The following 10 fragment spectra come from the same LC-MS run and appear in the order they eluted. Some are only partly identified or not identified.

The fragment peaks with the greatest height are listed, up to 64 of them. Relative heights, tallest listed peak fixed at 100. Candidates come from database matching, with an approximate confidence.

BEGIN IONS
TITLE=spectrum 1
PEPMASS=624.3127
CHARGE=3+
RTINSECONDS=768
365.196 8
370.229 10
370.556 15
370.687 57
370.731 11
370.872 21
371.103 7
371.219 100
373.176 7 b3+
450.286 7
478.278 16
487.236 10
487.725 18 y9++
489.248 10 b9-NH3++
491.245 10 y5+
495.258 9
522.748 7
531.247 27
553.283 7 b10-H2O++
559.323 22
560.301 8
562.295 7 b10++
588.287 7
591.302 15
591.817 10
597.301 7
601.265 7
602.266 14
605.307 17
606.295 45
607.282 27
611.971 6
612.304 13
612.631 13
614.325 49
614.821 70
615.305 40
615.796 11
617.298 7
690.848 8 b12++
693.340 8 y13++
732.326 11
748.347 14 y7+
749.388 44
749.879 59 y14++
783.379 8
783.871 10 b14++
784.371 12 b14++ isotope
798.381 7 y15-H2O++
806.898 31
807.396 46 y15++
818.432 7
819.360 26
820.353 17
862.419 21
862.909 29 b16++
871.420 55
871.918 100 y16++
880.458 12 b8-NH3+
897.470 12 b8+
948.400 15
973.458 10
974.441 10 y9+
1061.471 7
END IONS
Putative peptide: KEDLRPSAPQ[Deamidated]QEGEASK
Estimated confidence: probable
Other possibilities: none
Molecular formula: C77H127N23O31
Cleavages seen: 9 of 16
Protein's organism: Homo sapiens
Measured neutral mass: 1869.916 Da
Residues the ladder does not order: R5-A8, P9-Q10, Q11-E12, G13-E14, A15-S16

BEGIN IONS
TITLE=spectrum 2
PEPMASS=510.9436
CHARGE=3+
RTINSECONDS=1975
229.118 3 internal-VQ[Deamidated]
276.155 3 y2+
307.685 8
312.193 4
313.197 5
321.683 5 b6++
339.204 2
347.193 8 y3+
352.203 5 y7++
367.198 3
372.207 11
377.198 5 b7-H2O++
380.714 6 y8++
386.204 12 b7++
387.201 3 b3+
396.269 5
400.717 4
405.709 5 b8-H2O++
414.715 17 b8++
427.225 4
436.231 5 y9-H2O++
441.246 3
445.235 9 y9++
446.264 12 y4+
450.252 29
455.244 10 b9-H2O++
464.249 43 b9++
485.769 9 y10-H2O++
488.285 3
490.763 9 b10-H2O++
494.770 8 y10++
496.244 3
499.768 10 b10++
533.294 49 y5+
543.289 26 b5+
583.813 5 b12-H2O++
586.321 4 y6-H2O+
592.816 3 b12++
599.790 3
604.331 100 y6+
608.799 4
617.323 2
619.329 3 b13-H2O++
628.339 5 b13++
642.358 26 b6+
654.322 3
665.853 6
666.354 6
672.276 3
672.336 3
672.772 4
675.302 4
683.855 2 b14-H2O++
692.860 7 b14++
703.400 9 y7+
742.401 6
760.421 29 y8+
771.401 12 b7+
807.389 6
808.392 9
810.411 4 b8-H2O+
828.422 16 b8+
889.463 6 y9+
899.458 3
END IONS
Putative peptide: TREGVVQ[Deamidated]GVASVAEK
Estimated confidence: secure
Other possibilities: none
Molecular formula: C64H111N19O24
Cleavages seen: 11 of 14
Protein's organism: Homo sapiens
Measured neutral mass: 1529.809 Da
Residues the ladder does not order: T1-E3, G4-V5

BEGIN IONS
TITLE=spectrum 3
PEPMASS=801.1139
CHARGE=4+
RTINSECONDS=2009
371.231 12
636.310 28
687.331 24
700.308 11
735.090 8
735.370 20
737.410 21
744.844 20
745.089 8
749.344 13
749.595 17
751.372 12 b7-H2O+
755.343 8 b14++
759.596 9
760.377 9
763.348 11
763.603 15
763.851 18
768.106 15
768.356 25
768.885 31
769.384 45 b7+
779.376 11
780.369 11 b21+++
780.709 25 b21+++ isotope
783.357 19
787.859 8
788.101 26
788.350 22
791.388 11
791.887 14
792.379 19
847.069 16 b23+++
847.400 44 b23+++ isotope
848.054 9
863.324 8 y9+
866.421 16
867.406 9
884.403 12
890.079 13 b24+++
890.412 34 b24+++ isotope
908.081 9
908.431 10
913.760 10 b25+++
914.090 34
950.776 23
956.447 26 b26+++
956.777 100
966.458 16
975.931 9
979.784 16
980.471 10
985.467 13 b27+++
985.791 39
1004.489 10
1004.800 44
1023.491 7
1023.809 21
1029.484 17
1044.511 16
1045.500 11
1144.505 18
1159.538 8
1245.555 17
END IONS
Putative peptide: EDLRPSAPQQ[Deamidated]EGEASKEKEEVAEEAQSGGD
Estimated confidence: outside chance
Other possibilities: EDLRPSAPQ[Deamidated]QEGEASKEKEEVAEEAQSGGD - outside chance; EDLRPSAPQQEGEASKEKEEVAEEAQ[Deamidated]SGGD - outside chance
Positional isomers that this scan does not fully resolve.
Measured neutral mass: 3200.426 Da

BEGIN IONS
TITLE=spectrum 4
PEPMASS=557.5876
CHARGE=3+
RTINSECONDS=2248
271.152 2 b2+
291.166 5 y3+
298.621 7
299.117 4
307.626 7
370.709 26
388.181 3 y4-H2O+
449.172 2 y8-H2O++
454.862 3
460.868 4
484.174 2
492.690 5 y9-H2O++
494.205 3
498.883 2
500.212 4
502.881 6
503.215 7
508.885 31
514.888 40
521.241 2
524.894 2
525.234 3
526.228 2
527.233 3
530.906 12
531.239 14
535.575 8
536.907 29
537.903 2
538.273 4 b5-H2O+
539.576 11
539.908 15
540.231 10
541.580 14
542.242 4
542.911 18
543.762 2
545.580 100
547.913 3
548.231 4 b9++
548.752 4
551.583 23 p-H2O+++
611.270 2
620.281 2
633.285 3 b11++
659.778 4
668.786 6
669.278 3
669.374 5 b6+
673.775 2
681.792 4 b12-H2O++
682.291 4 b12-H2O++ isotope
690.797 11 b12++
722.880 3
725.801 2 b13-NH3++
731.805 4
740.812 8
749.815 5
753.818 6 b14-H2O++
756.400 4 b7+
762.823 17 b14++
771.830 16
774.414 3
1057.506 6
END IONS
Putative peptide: NRPTSISWDGLDSGK with a calcium ion in place of two protons (+37.947 Da) (unlocalised)
Estimated confidence: probable
Other possibilities: none
Protein's organism: Homo sapiens
Measured neutral mass: 1669.741 Da

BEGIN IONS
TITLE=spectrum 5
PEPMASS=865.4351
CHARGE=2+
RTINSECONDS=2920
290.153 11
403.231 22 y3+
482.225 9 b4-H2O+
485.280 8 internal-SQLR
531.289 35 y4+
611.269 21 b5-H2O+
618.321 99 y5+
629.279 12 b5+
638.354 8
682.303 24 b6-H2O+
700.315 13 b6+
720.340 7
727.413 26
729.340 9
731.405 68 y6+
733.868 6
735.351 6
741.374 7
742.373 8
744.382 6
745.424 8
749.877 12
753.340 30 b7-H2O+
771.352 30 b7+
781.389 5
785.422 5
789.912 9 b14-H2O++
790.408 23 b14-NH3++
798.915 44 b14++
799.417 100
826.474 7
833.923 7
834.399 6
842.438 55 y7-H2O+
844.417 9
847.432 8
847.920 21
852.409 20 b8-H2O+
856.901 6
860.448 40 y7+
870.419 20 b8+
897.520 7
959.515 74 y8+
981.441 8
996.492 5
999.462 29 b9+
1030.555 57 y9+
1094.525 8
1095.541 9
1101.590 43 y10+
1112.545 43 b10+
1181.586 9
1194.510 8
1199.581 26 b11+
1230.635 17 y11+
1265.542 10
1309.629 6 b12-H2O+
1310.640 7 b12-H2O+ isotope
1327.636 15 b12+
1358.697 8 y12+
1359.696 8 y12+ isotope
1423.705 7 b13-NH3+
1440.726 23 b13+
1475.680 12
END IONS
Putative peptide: EIEQEAAVELSQLRD
Estimated confidence: secure
Other possibilities: none
Molecular formula: C72H120N20O29
Cleavages seen: 12 of 14
Protein's organism: Homo sapiens
Measured neutral mass: 1728.856 Da
Cleavage: one end was not made by the enzyme
Residues the ladder does not order: E1-E3

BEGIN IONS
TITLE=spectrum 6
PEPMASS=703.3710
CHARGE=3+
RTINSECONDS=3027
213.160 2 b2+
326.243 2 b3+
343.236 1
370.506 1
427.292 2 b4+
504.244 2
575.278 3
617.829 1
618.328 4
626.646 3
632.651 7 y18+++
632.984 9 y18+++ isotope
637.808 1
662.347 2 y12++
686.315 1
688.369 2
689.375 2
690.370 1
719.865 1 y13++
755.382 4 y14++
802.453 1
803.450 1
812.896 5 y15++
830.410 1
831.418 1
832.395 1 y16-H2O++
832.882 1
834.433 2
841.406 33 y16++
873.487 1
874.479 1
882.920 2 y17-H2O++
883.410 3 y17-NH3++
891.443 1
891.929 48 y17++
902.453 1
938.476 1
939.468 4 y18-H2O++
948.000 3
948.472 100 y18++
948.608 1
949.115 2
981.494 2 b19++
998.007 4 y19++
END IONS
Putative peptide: IVITGDADIDHDQ[Deamidated]ALAQAIK
Estimated confidence: uncertain
Other possibilities: IVITGDADIDHDQALAQ[Deamidated]AIK - uncertain
Positional isomers that this scan does not fully resolve.
Protein's organism: Homo sapiens
Measured neutral mass: 2107.091 Da

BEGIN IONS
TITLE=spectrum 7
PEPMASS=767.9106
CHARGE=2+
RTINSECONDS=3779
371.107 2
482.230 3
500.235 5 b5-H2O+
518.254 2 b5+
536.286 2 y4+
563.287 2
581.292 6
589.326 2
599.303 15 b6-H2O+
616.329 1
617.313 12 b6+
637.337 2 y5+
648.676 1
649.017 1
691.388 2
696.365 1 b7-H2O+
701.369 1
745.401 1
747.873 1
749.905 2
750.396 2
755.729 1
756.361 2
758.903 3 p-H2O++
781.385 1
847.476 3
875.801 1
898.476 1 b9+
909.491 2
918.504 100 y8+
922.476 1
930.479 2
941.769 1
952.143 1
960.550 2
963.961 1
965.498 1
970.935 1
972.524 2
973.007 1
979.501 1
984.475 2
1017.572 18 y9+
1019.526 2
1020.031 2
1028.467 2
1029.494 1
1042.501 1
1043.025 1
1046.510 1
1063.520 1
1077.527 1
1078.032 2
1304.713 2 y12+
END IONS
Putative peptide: TQ[Deamidated]SSLVPALTDFVR
Estimated confidence: probable
Other possibilities: none
Molecular formula: C68H111N17O23
Cleavages seen: 5 of 13
Protein's organism: Homo sapiens
Measured neutral mass: 1533.807 Da
Residues the ladder does not order: T1-Q2, S3-L5, P7-L9, D11-R14

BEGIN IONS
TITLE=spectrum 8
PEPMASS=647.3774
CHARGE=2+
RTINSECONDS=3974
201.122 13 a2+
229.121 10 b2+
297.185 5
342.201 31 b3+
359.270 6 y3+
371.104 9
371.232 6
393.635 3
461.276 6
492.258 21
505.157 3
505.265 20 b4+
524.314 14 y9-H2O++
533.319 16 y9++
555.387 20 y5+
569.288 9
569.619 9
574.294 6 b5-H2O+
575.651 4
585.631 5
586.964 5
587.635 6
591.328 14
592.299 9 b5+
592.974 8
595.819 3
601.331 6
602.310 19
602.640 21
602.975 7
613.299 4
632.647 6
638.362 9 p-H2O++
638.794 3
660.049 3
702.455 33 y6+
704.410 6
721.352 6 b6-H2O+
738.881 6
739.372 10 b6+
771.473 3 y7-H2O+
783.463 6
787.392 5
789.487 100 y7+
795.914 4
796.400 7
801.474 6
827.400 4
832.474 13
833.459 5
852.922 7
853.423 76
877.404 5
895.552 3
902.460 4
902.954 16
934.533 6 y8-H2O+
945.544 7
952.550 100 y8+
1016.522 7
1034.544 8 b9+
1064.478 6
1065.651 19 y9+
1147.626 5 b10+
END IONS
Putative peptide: DLLYSFPVVIK
Estimated confidence: secure
Other possibilities: none
Molecular formula: C64H100N12O16
Cleavages seen: 8 of 10
Protein's organism: Homo sapiens
Measured neutral mass: 1292.740 Da
Cleavage: one end was not made by the enzyme
Residues the ladder does not order: D1-L2, P7-V8

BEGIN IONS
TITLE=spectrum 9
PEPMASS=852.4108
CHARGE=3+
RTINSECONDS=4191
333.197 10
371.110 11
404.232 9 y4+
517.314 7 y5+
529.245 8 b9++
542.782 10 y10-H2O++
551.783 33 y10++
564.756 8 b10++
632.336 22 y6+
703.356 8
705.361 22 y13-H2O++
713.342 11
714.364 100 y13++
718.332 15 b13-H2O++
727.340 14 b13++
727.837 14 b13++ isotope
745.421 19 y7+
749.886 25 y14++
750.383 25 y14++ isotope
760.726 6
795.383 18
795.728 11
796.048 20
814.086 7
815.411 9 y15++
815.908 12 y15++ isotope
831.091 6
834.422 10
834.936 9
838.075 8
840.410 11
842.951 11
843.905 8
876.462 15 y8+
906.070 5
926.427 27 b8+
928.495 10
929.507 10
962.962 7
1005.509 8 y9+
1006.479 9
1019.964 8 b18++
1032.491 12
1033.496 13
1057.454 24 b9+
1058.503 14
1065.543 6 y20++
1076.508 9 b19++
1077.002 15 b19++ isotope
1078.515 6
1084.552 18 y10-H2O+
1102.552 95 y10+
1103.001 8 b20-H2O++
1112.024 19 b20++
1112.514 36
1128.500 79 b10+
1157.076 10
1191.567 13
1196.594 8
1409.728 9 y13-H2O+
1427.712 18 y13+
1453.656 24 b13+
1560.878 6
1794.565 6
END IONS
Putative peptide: DFYKN[Deamidated]GTVMAPDLPEMLDLAGTR
Estimated confidence: probable
Other possibilities: none
Molecular formula: C112H175N27O37S2
Cleavages seen: 12 of 22
Protein's organism: Homo sapiens
Measured neutral mass: 2554.211 Da
Residues the ladder does not order: D1-Y3, K4-V8, P11-L13, G21-R23

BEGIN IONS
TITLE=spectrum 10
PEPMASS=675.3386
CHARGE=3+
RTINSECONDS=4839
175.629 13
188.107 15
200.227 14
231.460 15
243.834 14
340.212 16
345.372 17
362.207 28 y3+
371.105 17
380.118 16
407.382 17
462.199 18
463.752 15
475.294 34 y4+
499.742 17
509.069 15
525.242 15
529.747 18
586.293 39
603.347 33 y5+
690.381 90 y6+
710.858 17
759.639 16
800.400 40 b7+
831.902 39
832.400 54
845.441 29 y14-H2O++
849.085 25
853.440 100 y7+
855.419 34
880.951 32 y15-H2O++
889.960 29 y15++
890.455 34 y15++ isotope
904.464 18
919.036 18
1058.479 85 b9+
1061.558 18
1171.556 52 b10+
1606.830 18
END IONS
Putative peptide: NMAEQIIQ[Deamidated]EIYSQIQSK
Estimated confidence: favoured
Other possibilities: NMAEQ[Deamidated]IIQEIYSQIQSK - outside chance; N[Deamidated]MAEQIIQEIYSQIQSK - outside chance
Positional isomers that this scan does not fully resolve.
Protein's organism: Homo sapiens
Measured neutral mass: 2022.994 Da

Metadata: Taxon: Homo sapiens. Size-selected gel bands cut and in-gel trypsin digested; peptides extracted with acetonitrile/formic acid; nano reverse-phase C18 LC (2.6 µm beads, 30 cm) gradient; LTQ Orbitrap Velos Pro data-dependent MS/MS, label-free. The sample: material: cerebral cortex; time: adult. Peptides were produced with trypsin as the protease. Instrument used: LTQ Orbitrap Velos. Fragmentation used: CID.